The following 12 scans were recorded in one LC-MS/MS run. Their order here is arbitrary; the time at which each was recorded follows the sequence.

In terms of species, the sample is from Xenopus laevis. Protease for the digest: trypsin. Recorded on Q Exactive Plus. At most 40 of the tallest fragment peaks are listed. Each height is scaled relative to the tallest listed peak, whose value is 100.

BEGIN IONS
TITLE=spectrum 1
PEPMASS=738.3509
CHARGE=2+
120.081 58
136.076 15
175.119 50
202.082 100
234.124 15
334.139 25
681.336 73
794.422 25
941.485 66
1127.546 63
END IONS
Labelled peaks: 175.119 -> y(1) | 681.336 -> y(5) | 794.422 -> y(6) | 941.485 -> y(7) | 1127.546 -> y(9) | 202.082 -> b(2) | 334.139 -> int(FGE) | 120.081 -> F immonium
Proposed sequence: SNFGEFIFLMDR (very strong)
RT: 73.1 min

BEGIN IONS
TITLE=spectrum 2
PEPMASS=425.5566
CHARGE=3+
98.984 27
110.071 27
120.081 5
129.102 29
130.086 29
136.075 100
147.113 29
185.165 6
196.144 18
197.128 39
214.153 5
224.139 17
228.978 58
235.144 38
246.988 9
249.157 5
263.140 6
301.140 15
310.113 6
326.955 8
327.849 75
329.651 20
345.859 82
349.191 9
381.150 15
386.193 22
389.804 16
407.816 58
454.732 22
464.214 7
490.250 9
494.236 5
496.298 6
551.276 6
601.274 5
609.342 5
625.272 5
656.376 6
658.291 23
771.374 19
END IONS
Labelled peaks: 147.113 -> y(1) | 349.191 -> y(3) | 464.214 -> y(4) | 601.274 -> y(5) | 301.140 -> y(5) 2+ | 658.291 -> y(6) | 329.651 -> y(6) 2+ | 771.374 -> y(7) | 386.193 -> y(7) 2+ | 129.102 -> y(1)-H2O | 130.086 -> y(1)-NH3 | 224.139 -> b(2)-H2O | 656.376 -> b(6)-H2O | 454.732 -> b(8)-H2O 2+ | 490.250 -> b(9)-H2O 2+ | 214.153 -> a(2) | 235.144 -> int(YV-CO) | 263.140 -> int(YV) | 310.113 -> int(GHD) | 381.150 -> int(GHDA) | 110.071 -> H immonium | 136.075 -> Y immonium
Proposed sequence: QLYVLGHDAMK (very strong)
RT: 29.8 min

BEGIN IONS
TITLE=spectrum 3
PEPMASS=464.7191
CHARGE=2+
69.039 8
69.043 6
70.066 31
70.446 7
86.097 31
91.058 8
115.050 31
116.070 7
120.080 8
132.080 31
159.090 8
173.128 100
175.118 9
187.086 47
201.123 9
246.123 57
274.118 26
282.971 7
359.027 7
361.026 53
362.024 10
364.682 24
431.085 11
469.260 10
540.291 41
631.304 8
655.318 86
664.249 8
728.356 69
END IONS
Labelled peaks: 175.118 -> y(1) | 540.291 -> y(4) | 655.318 -> y(5) | 274.118 -> b(2) | 246.123 -> a(2) | 120.080 -> F immonium | 159.090 -> W immonium
Proposed sequence: SWDAFFR (strong)
RT: 53.7 min

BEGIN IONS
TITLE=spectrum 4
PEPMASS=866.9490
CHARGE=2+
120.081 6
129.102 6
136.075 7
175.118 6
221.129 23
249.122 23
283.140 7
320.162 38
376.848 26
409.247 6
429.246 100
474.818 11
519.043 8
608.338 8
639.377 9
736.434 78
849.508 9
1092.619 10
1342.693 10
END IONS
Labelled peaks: 429.246 -> y(4) | 639.377 -> y(6) | 736.434 -> y(7) | 849.508 -> y(8) | 1092.619 -> y(11) | 1342.693 -> y(13) | 249.122 -> b(2) | 320.162 -> b(3) | 129.102 -> y(1)-H2O | 221.129 -> a(2) | 283.140 -> int(PGQ) | 120.081 -> F immonium | 136.075 -> Y immonium
Proposed sequence: TFAASYGADLPPIPGQK (very strong)
RT: 55.4 min

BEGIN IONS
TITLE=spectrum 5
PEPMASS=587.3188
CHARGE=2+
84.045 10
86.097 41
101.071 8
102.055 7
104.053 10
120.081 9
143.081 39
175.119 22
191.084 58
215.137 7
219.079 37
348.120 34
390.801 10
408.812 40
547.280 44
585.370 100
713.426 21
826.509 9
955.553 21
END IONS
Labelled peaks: 175.119 -> y(1) | 585.370 -> y(5) | 713.426 -> y(6) | 826.509 -> y(7) | 955.553 -> y(8) | 219.079 -> b(2) | 348.120 -> b(3) | 191.084 -> a(2) | 84.045 -> E-H2O immonium | 86.097 -> L/I immonium | 101.071 -> Q immonium | 102.055 -> E immonium | 104.053 -> M immonium
Proposed sequence: SMELQPSILR (very strong)
RT: 42.0 min

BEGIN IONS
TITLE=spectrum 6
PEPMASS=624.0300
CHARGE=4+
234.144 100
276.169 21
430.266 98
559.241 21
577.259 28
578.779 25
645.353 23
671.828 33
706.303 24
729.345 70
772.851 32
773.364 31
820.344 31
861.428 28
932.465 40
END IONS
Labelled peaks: 234.144 -> y(2) | 430.266 -> y(4) | 645.353 -> y(6) | 861.428 -> y(8) | 932.465 -> y(9) | 578.779 -> y(11) 2+ | 671.828 -> y(13) 2+ | 729.345 -> y(14) 2+ | 276.169 -> b(2) | 577.259 -> b(5) | 706.303 -> b(6) | 820.344 -> b(7)
Proposed sequence: FKGEDENESDSVSHASESQPVSK (very strong)
RT: 26.5 min

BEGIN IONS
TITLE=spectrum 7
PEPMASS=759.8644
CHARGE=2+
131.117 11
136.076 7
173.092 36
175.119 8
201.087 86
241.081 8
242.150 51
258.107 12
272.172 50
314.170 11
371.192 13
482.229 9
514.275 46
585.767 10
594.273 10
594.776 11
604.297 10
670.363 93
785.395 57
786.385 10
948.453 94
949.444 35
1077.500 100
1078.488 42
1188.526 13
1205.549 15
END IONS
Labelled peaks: 175.119 -> y(1) | 272.172 -> y(2) | 514.275 -> y(4) | 670.363 -> y(6) | 785.395 -> y(7) | 948.453 -> y(8) | 1077.500 -> y(9) | 1205.549 -> y(10) | 201.087 -> b(2) | 314.170 -> b(3) | 1188.526 -> y(10)-NH3 | 594.273 -> y(10)-H2O 2+ | 173.092 -> a(2) | 242.150 -> int(LQ) | 258.107 -> int(QE) | 371.192 -> int(ELQ) | 136.076 -> Y immonium | 594.776 -> y(10)-H2O 2+ isotope
Proposed sequence: AELQEYDGVQNPR (very strong)
RT: 37.7 min

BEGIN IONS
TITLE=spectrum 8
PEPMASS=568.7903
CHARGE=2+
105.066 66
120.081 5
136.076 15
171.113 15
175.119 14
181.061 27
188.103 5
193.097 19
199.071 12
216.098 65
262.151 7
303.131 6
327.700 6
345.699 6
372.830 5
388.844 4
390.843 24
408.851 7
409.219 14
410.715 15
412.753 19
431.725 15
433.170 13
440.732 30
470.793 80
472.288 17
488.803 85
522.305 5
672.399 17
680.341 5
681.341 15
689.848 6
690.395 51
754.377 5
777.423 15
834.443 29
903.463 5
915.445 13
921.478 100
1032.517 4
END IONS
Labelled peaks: 175.119 -> y(1) | 262.151 -> y(2) | 409.219 -> y(3) | 522.305 -> y(4) | 690.395 -> y(6) | 345.699 -> y(6) 2+ | 777.423 -> y(7) | 834.443 -> y(8) | 921.478 -> y(9) | 216.098 -> b(2) | 303.131 -> b(3) | 903.463 -> y(9)-H2O | 1032.517 -> y(10)-NH3 | 199.071 -> b(2)-NH3 | 188.103 -> a(2) | 120.081 -> F immonium
Proposed sequence: SQSGSPAIFSR (very strong)
RT: 27.2 min

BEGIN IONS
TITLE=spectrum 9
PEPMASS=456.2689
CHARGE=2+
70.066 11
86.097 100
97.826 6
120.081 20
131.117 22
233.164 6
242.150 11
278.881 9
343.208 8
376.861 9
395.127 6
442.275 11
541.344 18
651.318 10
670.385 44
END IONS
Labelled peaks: 343.208 -> y(3) | 442.275 -> y(4) | 541.344 -> y(5) | 670.385 -> y(6) | 242.150 -> b(2) | 70.066 -> P immonium | 86.097 -> L/I immonium
Proposed sequence: LQEVVAPR (very strong)
RT: 19.4 min

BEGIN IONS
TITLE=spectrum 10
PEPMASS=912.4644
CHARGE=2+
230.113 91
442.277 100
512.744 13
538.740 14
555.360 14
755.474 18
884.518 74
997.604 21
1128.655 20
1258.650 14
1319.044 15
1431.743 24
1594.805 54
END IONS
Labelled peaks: 442.277 -> y(4) | 555.360 -> y(5) | 755.474 -> y(7) | 884.518 -> y(8) | 997.604 -> y(9) | 1431.743 -> y(13) | 1594.805 -> y(14) | 230.113 -> b(2)
Proposed sequence: TQYSSEMLESLLPGIR (very strong)
RT: 66.5 min

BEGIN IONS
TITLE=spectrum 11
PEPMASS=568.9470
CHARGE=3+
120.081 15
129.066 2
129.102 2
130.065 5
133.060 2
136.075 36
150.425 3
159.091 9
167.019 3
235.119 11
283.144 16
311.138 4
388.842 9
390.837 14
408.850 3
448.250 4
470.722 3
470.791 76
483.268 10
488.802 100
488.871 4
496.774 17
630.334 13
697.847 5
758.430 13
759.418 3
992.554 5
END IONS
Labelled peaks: 483.268 -> y(4) | 630.334 -> y(5) | 758.430 -> y(6) | 448.250 -> y(7) 2+ | 992.554 -> y(8) | 496.774 -> y(8) 2+ | 697.847 -> y(11) 2+ | 311.138 -> b(2) | 283.144 -> a(2) | 120.081 -> F immonium | 136.075 -> Y immonium | 159.091 -> W immonium
Proposed sequence: YFTWDPHKFPNPR (very strong)
RT: 40.2 min

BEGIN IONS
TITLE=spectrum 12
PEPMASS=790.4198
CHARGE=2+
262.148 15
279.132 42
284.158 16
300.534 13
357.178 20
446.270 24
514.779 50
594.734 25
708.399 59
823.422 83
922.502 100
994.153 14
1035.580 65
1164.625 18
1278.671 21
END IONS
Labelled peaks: 262.148 -> y(2) | 446.270 -> y(4) | 708.399 -> y(6) | 823.422 -> y(7) | 922.502 -> y(8) | 1035.580 -> y(9) | 1164.625 -> y(10) | 1278.671 -> y(11) | 284.158 -> b(3)-H2O | 357.178 -> int(LNE)
Proposed sequence: STLNELVDYVAISR (very strong)
RT: 61.9 min